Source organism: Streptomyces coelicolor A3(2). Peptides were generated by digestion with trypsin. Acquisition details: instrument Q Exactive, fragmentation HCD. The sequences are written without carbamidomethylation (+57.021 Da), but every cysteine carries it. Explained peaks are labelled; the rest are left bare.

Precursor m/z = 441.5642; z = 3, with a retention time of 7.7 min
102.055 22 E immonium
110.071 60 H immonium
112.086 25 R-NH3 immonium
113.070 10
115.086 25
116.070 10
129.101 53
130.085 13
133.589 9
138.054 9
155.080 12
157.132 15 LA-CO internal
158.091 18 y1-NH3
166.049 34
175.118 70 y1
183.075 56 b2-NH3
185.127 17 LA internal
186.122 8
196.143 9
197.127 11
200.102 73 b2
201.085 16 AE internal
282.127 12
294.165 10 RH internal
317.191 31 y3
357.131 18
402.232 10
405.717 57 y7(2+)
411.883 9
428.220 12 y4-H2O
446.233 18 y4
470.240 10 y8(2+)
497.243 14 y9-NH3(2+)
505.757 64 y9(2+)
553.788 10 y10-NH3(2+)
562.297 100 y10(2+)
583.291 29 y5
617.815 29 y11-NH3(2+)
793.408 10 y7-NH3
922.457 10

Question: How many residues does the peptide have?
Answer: 12 residues long.

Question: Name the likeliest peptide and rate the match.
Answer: AQLAEARHEAAR [90%]

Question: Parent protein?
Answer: ATP synthase subunit b (atpF, Q9K4D7), residues 79 to 90.